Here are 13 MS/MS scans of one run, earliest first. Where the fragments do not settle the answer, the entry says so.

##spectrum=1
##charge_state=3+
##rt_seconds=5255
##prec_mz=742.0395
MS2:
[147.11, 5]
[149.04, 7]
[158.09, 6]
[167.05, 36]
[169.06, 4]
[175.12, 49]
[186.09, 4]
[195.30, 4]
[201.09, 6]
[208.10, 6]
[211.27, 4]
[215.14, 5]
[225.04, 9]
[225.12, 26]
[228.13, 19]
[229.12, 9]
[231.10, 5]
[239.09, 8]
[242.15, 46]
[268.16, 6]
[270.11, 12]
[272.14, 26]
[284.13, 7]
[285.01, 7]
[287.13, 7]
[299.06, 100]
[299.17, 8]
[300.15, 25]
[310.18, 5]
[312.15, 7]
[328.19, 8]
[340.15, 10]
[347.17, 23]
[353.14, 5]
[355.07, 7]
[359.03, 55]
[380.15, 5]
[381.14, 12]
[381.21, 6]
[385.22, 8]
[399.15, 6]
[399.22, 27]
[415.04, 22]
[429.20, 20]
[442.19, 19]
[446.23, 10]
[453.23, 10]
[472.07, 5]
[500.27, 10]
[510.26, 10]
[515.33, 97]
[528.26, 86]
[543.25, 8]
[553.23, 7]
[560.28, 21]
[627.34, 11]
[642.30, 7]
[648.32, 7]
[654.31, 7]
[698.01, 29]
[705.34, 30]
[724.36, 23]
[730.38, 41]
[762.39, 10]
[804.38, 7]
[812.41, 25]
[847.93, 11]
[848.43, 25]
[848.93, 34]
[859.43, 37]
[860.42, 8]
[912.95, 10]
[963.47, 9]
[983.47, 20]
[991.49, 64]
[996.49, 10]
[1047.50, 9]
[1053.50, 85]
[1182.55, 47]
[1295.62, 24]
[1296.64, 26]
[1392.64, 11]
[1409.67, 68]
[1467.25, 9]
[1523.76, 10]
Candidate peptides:
1) IQGTEATINLEGHEGLNVGDR selected as M+1, 99%
Share of listed intensity explained: 48%
Bond coverage: 15 of 20
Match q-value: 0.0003
Protein match: Uncharacterized protein (Bd0962, Q6MP98)
Measured neutral mass: 2223.097 Da (M+1 peak)
Matched peaks: y1 +R 175.12, y3 +GD 347.17, y4 +V 446.23, y5 +N 560.28, y7 +GL 730.38, y8 +E 859.43, y9 +H 996.49, y10 +G 1053.50, y11 +E 1182.55, y12 +L 1295.62, y12²⁺ 648.32, y13 +N 1409.67, y13²⁺ 705.34, y15²⁺ +TI 812.41, y16²⁺ +A 847.93, y19²⁺ +GTE 991.49, b2 +IQ 242.15, b3 +G 299.17, y1-NH3 158.09, y2-H2O 272.14, y5-NH3 543.25, y13-NH3 1392.64, b2-NH3 225.12, internal-QG 186.09, internal-EA 201.09, internal-TI 215.14, internal-IN 228.13, internal-TE 231.10, internal-QGT 287.13, internal-LEG 300.15, y16²⁺ M+1 848.43, y16²⁺ M+2 848.93

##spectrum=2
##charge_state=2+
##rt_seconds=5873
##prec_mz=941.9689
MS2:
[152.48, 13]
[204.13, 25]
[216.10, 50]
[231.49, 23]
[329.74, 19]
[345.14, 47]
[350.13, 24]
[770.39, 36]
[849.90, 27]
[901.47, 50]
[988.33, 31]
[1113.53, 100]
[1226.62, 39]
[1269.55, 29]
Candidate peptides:
1) SQELAQIIAC[Carbamidomethyl]HEALDGK, 90%
Share of listed intensity explained: 58%
Bond coverage: 5 of 16
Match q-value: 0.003
Protein match: Uncharacterized protein (Bd2383, Q6MKK5)
Measured neutral mass: 1881.923 Da
Matched peaks: y2 +GK 204.13, y10 1113.53, y11 +I 1226.62, b2 +SQ 216.10, b3 +E 345.14, b7 770.39

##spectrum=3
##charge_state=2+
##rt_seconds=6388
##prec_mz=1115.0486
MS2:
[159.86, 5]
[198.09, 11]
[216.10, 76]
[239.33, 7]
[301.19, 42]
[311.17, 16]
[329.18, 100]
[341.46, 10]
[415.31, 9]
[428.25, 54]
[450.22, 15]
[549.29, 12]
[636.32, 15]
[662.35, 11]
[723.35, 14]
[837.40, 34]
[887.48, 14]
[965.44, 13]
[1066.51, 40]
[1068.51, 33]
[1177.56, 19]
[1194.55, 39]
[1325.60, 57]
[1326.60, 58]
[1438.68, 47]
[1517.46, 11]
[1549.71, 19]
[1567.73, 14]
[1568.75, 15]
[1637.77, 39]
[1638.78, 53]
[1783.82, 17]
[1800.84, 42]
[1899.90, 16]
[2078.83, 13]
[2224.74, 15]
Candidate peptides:
1) NTLVYAQLMQTQNSSVDSTK selected as M+1, 99%
Share of listed intensity explained: 84%
Bond coverage: 15 of 19
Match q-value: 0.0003
Protein match: Alginate export domain-containing protein (B9G79_02685, A0A1Z3N565)
Measured neutral mass: 2228.083 Da (M+1 peak)
Matched peaks: y4 450.22, y5 +V 549.29, y6 +S 636.32, y7 +S 723.35, y8 +N 837.40, y9 +Q 965.44, y10 +T 1066.51, y11 +Q 1194.55, y12 +M 1325.60, y13 +L 1438.68, y15 +AQ 1637.77, y16 +Y 1800.84, y17 +V 1899.90, b2 +NT 216.10, b3 +L 329.18, b4 +V 428.25, b6 +YA 662.35, y14-NH3 1549.71, y16-NH3 1783.82, b2-H2O 198.09, b3-H2O 311.17, a3 301.19, y12 M+1 1326.60, y15 M+1 1638.78

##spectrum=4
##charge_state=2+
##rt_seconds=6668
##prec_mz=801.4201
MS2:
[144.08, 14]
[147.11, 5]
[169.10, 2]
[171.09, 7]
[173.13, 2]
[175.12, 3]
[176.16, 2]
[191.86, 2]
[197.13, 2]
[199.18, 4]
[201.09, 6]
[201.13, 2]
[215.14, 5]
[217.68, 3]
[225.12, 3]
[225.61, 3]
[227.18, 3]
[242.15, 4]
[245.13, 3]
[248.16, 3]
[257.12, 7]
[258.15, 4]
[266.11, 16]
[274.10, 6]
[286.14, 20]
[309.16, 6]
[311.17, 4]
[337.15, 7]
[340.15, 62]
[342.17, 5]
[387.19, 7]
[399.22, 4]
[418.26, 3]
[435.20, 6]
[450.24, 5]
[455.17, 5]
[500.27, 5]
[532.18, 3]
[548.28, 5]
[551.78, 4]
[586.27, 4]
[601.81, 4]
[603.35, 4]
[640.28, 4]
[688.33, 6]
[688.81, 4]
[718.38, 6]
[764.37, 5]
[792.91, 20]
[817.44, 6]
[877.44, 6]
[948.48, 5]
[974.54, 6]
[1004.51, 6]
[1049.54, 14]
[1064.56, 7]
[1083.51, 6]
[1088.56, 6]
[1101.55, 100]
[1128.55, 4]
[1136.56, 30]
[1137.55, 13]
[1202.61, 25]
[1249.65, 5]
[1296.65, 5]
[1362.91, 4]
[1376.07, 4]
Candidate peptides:
1) GDLLTPSNLEESVAR selected as M+1, 35%
2) other, 65%
Measured neutral mass: 1600.826 Da (M+1 peak)
Matched peaks: y1 +R 175.12, y9 1004.51, y10 +P 1101.55, y11 +T 1202.61, y11²⁺ 601.81, b3 +GDL 286.14, b4 +L 399.22, b5 +T 500.27, y8-H2O²⁺ 450.24, a3 258.15, internal-ESVA 387.19

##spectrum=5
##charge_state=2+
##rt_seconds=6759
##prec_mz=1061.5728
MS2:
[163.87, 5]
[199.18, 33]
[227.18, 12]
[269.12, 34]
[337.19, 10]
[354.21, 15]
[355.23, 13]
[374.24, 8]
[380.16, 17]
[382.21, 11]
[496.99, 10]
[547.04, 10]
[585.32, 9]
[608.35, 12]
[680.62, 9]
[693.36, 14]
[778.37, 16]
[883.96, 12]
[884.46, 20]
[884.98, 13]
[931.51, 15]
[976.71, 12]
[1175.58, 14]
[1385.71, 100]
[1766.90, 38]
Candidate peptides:
1) IIQPNGLPLEDSHVSFNIK selected as M+1, 90%
Share of listed intensity explained: 73%
Bond coverage: 7 of 18
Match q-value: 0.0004
Protein match: Cell wall surface anchor family protein (Bd2872, Q6MJA9)
Measured neutral mass: 2121.131 Da (M+1 peak)
Matched peaks: y3 +NIK 374.24, y5 +SF 608.35, y8 +SHV 931.51, y10 +ED 1175.58, y12 +PL 1385.71, y12²⁺ 693.36, y16 1766.90, y16²⁺ 883.96, b2 +II 227.18, b3 +Q 355.23, a2 199.18, internal-PNG 269.12, internal-PNGL 382.21, y16²⁺ M+1 884.46

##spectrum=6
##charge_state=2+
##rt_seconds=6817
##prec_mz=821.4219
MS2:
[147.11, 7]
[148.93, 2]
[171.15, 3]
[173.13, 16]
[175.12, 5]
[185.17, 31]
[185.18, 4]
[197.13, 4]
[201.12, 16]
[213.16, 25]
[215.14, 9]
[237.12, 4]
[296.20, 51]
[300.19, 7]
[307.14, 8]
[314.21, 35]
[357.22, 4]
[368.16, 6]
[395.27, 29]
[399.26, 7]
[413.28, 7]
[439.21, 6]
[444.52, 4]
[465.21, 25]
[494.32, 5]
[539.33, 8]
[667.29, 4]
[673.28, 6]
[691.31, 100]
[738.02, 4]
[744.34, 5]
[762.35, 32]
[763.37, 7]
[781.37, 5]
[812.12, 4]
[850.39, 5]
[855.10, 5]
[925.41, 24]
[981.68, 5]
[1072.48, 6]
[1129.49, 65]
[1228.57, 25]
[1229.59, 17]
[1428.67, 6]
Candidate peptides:
1) VITVVGFYAPEGTC[Carbamidomethyl]K selected as M+1, 99%
Share of listed intensity explained: 83%
Bond coverage: 11 of 14
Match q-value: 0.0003
Protein match: Uncharacterized protein (B9G79_06090, A0A1Z3N6U2)
Measured neutral mass: 1640.829 Da (M+1 peak)
Matched peaks: y1 +K 147.11, y2 +C[Carbamidomethyl] 307.14, y4 +GT 465.21, y6 +PE 691.31, y7 +A 762.35, y8 +Y 925.41, y9 +F 1072.48, y10 +G 1129.49, y11 +V 1228.57, y13 +TV 1428.67, b2 +VI 213.16, b3 +T 314.21, b4 +V 413.28, y7-H2O 744.34, b3-H2O 296.20, b4-H2O 395.27, a2 185.17, internal-TV-CO 173.13, internal-IT-H2O 197.13, internal-TV 201.12, internal-IT 215.14, internal-TVV 300.19, internal-GFY 368.16

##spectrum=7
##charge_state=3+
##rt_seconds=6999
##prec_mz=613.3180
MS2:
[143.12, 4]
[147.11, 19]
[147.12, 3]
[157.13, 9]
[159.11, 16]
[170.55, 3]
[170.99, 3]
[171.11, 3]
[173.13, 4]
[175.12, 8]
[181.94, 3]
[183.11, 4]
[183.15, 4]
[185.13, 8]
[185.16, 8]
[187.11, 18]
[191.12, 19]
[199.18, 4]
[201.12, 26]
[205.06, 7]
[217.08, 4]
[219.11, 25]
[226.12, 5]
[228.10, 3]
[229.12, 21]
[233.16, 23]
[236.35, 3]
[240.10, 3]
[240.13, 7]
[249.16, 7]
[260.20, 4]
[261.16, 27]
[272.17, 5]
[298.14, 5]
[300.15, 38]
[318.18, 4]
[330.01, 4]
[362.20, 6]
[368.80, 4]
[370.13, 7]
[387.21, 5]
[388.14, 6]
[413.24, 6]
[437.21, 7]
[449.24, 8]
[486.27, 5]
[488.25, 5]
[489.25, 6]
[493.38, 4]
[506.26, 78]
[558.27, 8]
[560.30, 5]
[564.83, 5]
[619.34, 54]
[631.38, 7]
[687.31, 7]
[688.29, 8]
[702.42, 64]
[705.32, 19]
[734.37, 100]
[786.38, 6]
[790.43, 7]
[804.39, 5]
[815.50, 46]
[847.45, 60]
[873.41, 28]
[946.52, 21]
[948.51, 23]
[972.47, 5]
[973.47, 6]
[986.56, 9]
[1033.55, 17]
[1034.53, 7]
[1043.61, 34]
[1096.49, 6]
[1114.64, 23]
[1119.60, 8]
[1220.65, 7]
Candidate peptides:
1) FAVNGSEVSVIDLGSTNK selected as M+1, 99%
Share of listed intensity explained: 58%
Bond coverage: 14 of 17
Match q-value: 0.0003
Measured neutral mass: 1836.932 Da (M+1 peak)
Matched peaks: y1 +K 147.11, y2 +N 261.16, y3 +T 362.20, y4 +S 449.24, y5 +G 506.26, y6 +L 619.34, y7 +D 734.37, y8 +I 847.45, y9 +V 946.52, y10 +S 1033.55, b2 +FA 219.11, b3 +V 318.18, b5 +NG 489.25, b7 +SE 705.32, b8 +V 804.39, y5-H2O 488.25, b6-H2O 558.27, b7-H2O 687.31, b7-NH3 688.29, b8-H2O 786.38, b9-H2O 873.41, b10-H2O 972.47, b10-NH3 973.47, a2 191.12, internal-AV-CO 143.12, internal-VS-CO 159.11, internal-AV 171.11, internal-VS 187.11, internal-EV-CO 201.12, internal-SE 217.08, internal-EV 229.12, internal-NGSE 388.14

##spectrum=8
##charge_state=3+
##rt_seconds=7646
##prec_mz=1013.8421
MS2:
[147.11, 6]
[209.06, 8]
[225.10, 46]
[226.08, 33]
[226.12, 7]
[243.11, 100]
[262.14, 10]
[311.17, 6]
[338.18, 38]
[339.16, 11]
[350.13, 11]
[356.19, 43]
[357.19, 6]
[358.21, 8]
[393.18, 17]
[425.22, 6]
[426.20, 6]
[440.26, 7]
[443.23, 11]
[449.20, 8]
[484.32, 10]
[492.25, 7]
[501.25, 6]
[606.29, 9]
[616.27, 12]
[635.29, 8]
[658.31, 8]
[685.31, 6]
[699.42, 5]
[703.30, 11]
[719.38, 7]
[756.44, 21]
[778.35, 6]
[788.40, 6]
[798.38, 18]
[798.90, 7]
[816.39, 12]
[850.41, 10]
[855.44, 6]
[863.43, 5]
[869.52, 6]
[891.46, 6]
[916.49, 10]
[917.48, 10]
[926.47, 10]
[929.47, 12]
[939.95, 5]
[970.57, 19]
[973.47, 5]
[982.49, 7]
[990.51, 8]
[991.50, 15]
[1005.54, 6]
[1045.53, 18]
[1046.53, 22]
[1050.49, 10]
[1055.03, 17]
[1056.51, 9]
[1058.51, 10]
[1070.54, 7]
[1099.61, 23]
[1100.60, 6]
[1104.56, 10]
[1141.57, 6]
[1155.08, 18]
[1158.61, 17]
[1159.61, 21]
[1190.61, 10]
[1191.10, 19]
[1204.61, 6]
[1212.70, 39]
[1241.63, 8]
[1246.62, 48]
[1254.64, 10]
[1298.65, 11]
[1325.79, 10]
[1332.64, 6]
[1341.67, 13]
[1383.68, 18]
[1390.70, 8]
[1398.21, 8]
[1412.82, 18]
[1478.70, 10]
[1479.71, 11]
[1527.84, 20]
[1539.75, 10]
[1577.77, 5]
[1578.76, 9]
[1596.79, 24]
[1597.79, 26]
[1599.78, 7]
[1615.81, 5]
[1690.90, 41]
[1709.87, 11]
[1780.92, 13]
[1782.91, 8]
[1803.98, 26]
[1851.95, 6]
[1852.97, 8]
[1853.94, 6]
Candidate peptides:
1) NQLSNTATVEQAALGGVHPVAEMLNVMDK selected as M+2, 99%
Share of listed intensity explained: 51%
Bond coverage: 23 of 28
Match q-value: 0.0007
Protein match: Flagellar motor switch protein FliG (B9G79_02455, A0A1Z3N547)
Measured neutral mass: 3038.504 Da (M+2 peak)
Matched peaks: y1 +K 147.11, y2 +D 262.14, y3 +M 393.18, y4 +V 492.25, y5 +N 606.29, y6 +L 719.38, y7 +M 850.41, y9 +AE 1050.49, y11 +PV 1246.62, y12 +H 1383.68, y14 +GV 1539.75, y15 +G 1596.79, y15²⁺ 798.90, y16 +L 1709.87, y16²⁺ 855.44, y17 +A 1780.92, y18 +A 1851.95, y18²⁺ 926.47, y19²⁺ +Q 990.51, y20²⁺ +E 1055.03, y21²⁺ +V 1104.56, y22²⁺ +T 1155.08, y23²⁺ +A 1190.61, y26²⁺ +SNT 1341.67, y27²⁺ +L 1398.21, b2 +NQ 243.11, b3 +L 356.19, b4 +S 443.23, b6 +NT 658.31, b9 +ATV 929.47, b10 +E 1058.51, y15-H2O 1578.76, y18-H2O²⁺ 917.48, b2-H2O 225.10, b2-NH3 226.08, b3-H2O 338.18, b3-NH3 339.16, b4-H2O 425.22, b4-NH3 426.20, y23²⁺ M+1 1191.10, y15 M+1 1597.79

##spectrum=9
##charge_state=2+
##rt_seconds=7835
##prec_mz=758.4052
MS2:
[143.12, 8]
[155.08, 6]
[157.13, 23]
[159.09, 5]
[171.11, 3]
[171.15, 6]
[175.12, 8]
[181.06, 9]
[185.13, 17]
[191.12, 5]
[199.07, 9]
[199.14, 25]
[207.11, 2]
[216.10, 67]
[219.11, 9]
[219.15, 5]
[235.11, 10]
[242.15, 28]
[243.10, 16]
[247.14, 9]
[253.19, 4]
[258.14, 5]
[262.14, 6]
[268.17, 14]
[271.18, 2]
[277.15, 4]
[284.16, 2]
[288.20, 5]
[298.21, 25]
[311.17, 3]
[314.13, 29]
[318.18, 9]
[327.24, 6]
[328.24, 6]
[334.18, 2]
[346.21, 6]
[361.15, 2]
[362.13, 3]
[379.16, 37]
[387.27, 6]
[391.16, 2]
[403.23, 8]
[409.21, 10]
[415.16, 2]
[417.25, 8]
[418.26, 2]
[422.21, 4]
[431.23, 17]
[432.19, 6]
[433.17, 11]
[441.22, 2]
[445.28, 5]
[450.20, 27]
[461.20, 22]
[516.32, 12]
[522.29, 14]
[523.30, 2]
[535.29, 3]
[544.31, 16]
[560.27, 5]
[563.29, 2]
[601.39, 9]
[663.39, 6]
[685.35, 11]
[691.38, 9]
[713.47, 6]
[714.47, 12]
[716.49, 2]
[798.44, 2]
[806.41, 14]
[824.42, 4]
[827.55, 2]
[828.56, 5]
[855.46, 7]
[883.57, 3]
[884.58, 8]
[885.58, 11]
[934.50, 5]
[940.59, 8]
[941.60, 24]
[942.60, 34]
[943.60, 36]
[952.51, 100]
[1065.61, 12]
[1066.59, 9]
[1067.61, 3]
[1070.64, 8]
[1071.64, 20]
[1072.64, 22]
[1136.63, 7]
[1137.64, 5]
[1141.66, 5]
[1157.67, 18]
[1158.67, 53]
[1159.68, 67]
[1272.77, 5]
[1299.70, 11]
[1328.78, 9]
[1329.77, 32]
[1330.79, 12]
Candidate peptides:
1) SQYAIPGLYLFDK selected as M+1, 90%
Share of listed intensity explained: 33%
Bond coverage: 10 of 12
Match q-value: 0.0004
Protein match: Glucose-1-phosphate thymidylyltransferase (B9G79_09735, A0A1Z3N8S6)
Measured neutral mass: 1514.796 Da (M+1 peak)
Matched peaks: y2 +DK 262.14, y3 +F 409.21, y4 +L 522.29, y5 +Y 685.35, y6 +L 798.44, y7 +G 855.46, y8 +P 952.51, y9 +I 1065.61, y10 +A 1136.63, y11 +Y 1299.70, b2 +SQ 216.10, b3 +Y 379.16, b4 +A 450.20, b5 +I 563.29, y8-H2O 934.50, b2-NH3 199.07, b3-H2O 361.15, b3-NH3 362.13, b4-H2O 432.19, b4-NH3 433.17, a4 422.21, a5 535.29, internal-IPG 268.17, internal-GLY 334.18, internal-PGLY 431.23, internal-PGLYL 544.31, internal-PGLYLF 691.38

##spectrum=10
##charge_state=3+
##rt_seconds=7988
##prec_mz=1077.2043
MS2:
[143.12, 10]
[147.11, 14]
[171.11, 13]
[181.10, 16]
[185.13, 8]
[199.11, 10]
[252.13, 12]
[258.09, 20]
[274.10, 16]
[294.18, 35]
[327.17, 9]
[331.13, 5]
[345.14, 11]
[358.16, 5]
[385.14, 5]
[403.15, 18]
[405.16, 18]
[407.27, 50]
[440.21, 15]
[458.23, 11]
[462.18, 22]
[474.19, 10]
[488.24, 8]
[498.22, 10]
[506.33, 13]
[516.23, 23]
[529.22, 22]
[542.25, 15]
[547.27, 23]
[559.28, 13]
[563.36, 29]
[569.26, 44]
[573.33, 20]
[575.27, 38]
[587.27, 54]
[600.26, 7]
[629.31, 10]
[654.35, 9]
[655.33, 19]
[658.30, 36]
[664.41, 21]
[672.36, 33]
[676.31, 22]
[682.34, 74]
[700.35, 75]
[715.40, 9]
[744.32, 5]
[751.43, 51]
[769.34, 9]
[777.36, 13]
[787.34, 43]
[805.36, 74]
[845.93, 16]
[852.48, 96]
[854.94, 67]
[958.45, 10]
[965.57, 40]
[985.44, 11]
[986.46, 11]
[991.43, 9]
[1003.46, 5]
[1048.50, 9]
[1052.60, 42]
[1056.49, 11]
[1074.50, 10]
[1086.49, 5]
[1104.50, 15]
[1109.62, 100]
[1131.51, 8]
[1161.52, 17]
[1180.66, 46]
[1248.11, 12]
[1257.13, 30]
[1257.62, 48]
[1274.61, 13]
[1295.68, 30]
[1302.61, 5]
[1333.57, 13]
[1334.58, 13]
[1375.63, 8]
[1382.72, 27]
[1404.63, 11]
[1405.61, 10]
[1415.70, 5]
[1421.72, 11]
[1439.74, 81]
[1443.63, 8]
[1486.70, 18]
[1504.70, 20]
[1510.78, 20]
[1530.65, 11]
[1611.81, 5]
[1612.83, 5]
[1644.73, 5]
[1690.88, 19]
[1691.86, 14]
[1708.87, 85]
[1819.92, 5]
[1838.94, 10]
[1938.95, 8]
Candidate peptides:
1) LATGEEIPC[Carbamidomethyl]FGLTEPTAGSDAGSITSTGVLFK selected as M+3, 99%
Share of listed intensity explained: 51%
Bond coverage: 18 of 31
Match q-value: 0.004
Protein match: Acyl-coenzyme A dehydrogenase (B9G79_08260, A0A1Z3N7Y6)
Measured neutral mass: 3228.591 Da (M+3 peak)
Matched peaks: y1 +K 147.11, y2 +F 294.18, y3 +L 407.27, y4 +V 506.33, y5 +G 563.36, y7 +ST 751.43, y8 +T 852.48, y9 +I 965.57, y10 +S 1052.60, y11 +G 1109.62, y12 +A 1180.66, y13 +D 1295.68, y14 +S 1382.72, y15 +G 1439.74, y16 +A 1510.78, y17 +T 1611.81, y18 +P 1708.87, y18²⁺ 854.94, b2 +LA 185.13, y15-H2O 1421.72, y18-H2O 1690.88, y18-NH3 1691.86, y18-H2O²⁺ 845.93, y19-H2O 1819.92, y25-H2O²⁺ 1248.11, internal-GL-CO 143.12, internal-GL 171.11, internal-PT-H2O 181.10, internal-PT 199.11, internal-PC[Carbamidomethyl] 258.09, internal-SDA 274.10, internal-PTAG 327.17, internal-AGSD 331.13, internal-PC[Carbamidomethyl]F 405.16, internal-PC[Carbamidomethyl]FG 462.18, internal-PTAGSD 529.22, internal-PC[Carbamidomethyl]FGL 575.27, internal-PC[Carbamidomethyl]FGLT 676.31

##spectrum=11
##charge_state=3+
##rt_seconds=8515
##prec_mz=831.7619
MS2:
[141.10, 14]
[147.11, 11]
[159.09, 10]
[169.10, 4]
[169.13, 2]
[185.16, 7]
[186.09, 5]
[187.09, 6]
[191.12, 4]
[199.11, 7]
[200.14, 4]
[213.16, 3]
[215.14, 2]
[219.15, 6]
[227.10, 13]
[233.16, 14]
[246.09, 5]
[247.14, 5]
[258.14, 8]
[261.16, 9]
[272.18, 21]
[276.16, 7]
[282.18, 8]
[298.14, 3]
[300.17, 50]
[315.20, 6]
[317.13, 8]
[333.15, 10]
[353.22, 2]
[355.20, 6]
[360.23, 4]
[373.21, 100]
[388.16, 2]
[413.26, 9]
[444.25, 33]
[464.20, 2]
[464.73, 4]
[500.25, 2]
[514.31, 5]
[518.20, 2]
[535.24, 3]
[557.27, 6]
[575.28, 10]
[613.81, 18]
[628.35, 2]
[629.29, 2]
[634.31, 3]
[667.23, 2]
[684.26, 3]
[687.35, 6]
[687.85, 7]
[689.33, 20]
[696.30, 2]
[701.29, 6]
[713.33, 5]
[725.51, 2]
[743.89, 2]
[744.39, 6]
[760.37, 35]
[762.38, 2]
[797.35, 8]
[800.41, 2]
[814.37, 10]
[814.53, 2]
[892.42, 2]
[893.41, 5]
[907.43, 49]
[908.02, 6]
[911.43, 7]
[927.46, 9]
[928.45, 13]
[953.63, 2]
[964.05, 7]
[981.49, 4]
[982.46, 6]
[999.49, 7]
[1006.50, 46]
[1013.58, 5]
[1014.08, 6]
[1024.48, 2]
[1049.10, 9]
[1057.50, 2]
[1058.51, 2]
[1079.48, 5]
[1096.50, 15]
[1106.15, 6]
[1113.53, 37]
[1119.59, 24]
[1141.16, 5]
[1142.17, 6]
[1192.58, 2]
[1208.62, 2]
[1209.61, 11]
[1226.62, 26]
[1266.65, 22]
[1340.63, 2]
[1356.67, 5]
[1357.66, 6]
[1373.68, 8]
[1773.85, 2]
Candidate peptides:
1) LWITNGNEANIFIVFANMAPEK selected as M+1, 99%
Share of listed intensity explained: 75%
Bond coverage: 18 of 21
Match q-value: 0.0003
Protein match: Short/branched chain specific acyl-CoA dehydrogenase, mitochondrial (B9G79_09220, A0A1Z3N8D1)
Measured neutral mass: 2492.264 Da (M+1 peak)
Matched peaks: y1 +K 147.11, y2 +E 276.16, y3 +P 373.21, y4 +A 444.25, y5 +M 575.28, y6 +N 689.33, y7 +A 760.37, y8 +F 907.43, y9 +V 1006.50, y10 +I 1119.59, y11 +F 1266.65, b2 +LW 300.17, b3 +I 413.26, b4 +T 514.31, b5 +N 628.35, b8 +GNE 928.45, b9 +A 999.49, b10 +N 1113.53, b11 +I 1226.62, b12 +F 1373.68, y2-H2O 258.14, y3-H2O 355.20, y5-H2O 557.27, b8-NH3 911.43, b9-H2O 981.49, b9-NH3 982.46, b10-NH3 1096.50, a2 272.18, internal-AP-CO 141.10, internal-AP 169.10, internal-IV-CO 185.16, internal-AN 186.09, internal-PE-CO 199.11, internal-IV 213.16, internal-IT 215.14, internal-VF-CO 219.15, internal-PE 227.10, internal-IF-CO 233.16, internal-NM 246.09, internal-VF 247.14, internal-IF 261.16, internal-APE 298.14, internal-ANM 317.13, internal-FAN 333.15, internal-FIV 360.23, internal-ANMA 388.16, internal-FANM 464.20, Imm-W 159.09

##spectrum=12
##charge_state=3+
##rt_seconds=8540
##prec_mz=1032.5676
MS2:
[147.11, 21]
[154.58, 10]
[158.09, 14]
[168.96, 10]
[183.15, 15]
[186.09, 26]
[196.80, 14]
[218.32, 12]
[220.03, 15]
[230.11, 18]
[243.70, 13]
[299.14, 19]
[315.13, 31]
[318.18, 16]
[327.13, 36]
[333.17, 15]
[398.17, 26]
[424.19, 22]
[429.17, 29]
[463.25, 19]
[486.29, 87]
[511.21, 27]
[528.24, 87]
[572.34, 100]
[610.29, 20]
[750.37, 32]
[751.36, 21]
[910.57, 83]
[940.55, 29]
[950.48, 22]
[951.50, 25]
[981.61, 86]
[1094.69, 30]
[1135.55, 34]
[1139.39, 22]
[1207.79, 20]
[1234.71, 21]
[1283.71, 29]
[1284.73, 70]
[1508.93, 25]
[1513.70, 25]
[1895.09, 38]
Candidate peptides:
1) NAENVVAM[Oxidation]ELLSATQALDLLAPLKPSAAVK selected as M+2, 70%
2) NAENVVAM[Oxidation]ELLSATQ[Deamidated]ALDLLAPLKPSAAVK selected as M+1, 20%
Protein match: Histidine ammonia-lyase (B9G79_05545, A0A1Z3N6K1)
Measured neutral mass: 3094.681 Da (M+2 peak)
Matched peaks under the best match: y1 +K 147.11, y6 572.34, y9 +PLK 910.57, y10 +A 981.61, y11 +L 1094.69, y12 +L 1207.79, b2 +NA 186.09, b3 +E 315.13, b4 +N 429.17, b5 +V 528.24, b5-NH3 511.21, b6-NH3 610.29, a2 158.09, internal-TQ 230.11

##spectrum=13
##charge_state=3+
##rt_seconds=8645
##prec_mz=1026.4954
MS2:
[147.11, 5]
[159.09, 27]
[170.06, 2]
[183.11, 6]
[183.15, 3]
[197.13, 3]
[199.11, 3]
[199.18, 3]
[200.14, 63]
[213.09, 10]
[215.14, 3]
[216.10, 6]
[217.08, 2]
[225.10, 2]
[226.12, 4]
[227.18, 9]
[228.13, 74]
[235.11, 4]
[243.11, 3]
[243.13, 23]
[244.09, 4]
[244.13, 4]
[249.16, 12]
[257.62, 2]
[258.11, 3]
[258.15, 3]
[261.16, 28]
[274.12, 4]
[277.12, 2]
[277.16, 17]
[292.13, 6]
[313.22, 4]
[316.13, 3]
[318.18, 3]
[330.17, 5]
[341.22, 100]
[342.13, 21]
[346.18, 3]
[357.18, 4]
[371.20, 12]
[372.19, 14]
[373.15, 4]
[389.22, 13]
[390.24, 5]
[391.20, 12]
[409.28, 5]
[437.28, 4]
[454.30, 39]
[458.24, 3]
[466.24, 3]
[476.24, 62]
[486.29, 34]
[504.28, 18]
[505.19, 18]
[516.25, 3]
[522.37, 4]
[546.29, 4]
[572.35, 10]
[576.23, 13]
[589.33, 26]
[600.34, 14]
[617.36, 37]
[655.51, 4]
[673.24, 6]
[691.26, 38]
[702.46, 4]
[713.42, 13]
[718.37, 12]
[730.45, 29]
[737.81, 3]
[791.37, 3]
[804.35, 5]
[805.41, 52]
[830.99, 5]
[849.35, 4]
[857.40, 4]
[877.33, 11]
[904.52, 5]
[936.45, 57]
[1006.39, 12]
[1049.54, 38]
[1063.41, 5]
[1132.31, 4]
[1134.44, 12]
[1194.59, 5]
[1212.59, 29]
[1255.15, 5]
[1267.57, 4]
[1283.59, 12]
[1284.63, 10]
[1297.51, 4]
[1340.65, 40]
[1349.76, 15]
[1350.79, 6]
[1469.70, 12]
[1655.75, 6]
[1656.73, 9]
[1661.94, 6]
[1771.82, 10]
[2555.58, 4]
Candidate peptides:
1) NILIYLPDEYADWEGAYLMSELSQNK selected as M+2, 99%
Share of listed intensity explained: 77%
Bond coverage: 18 of 25
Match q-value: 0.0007
Protein match: DJ-1/PfpI domain-containing protein (ydeA, Q6MH78)
Measured neutral mass: 3076.464 Da (M+2 peak)
Matched peaks: y1 +K 147.11, y2 +N 261.16, y3 +Q 389.22, y4 +S 476.24, y5 +L 589.33, y6 +E 718.37, y7 +S 805.41, y8 +M 936.45, y9 +L 1049.54, y10 +Y 1212.59, y12 +GA 1340.65, y13 +E 1469.70, y14 +W 1655.75, b2 +NI 228.13, b3 +L 341.22, b4 +I 454.30, b5 +Y 617.36, b6 +L 730.45, y2-NH3 244.13, y3-H2O 371.20, y3-NH3 372.19, y4-H2O 458.24, y10-H2O 1194.59, b4-NH3 437.28, b5-NH3 600.34, b6-NH3 713.42, a2 200.14, a3 313.22, a6 702.46, internal-IL-CO 199.18, internal-PD 213.09, internal-EL-CO 215.14, internal-SQ 216.10, internal-SE 217.08, internal-IL 227.18, internal-YA 235.11, internal-EL 243.13, internal-IY-CO 249.16, internal-EGA 258.11, internal-IY 277.16, internal-GAY 292.13, internal-WE 316.13, internal-SEL 330.17, internal-PDE 342.13, internal-ADW 373.15, internal-LIY 390.24, internal-PDEY 505.19, internal-PDEYA 576.23, internal-PDEYAD 691.26, Imm-W 159.09

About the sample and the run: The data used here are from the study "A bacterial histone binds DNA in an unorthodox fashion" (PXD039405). Digestion was done with trypsin. How were the ions fragmented? By HCD.